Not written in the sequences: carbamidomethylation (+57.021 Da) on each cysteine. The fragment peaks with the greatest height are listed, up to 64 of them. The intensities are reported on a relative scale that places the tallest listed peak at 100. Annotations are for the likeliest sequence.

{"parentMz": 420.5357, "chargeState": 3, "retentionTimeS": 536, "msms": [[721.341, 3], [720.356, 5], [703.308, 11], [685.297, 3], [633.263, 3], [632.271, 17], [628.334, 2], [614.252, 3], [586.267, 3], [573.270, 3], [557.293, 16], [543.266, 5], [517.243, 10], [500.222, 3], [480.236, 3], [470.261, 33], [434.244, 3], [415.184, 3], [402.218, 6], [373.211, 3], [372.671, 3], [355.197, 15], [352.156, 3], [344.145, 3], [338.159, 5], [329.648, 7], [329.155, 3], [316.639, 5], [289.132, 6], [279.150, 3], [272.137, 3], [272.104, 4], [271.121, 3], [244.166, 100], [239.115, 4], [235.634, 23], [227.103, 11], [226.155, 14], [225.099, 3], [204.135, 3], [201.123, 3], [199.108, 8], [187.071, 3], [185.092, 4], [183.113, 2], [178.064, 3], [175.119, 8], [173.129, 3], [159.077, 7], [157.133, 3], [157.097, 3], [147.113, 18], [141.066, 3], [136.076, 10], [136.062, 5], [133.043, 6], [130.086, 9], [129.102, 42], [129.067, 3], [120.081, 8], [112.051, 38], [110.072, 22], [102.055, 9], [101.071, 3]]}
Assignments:
  147.113 y1 +K
  244.166 y2 +P
  373.211 y3 +E
  470.261 y4 +P
  235.634 y4^2+
  557.293 y5 +S
  279.150 y5^2+
  628.334 y6 +A
  289.132 b2 +CK
  402.218 b3 +L
  517.243 b4 +D
  632.271 b5 +D
  316.639 b5^2+
  703.308 b6 +A
  352.156 b6^2+
  129.102 y1-H2O
  130.086 y1-NH3
  226.155 y2-H2O
  355.197 y3-H2O
  271.121 b2-H2O
  272.104 b2-NH3
  500.222 b4-NH3
  685.297 b6-H2O
  133.043 a1
  141.066 int AS-H2O
  157.097 int SP-CO
  159.077 int AS
  185.092 int SP
  187.071 int DA
  199.108 int PE-CO
  227.103 int PE
  344.145 int LDD
  415.184 int LDDA
  102.055 E immonium
ID: CKLDDASPEPK
Assignment confidence: 0.99
Other candidates: n/a
Chemical formula: C52H86N14O20S; Calculated mass: 1258.5864 Da; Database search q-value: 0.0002; Protein: Methionine--tRNA ligase, cytoplasmic (MES1, P00958); Observed mass: 1258.585 Da; Stretches of unproven order: C1-K2

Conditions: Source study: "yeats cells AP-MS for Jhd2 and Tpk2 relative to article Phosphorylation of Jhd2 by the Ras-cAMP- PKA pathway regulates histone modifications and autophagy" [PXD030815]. Sampled organism(s): Saccharomyces cerevisiae. Experimental condition: material: affinity-purified protein complexes from cell lysate; medium: YPD rich medium; time: grown to OD600 1.0; extract: anti-FLAG or IgG bead affinity purification, on-bead trypsin digest. Protease for the digest: trypsin. Instrument: Q Exactive HF (fragmentation by HCD).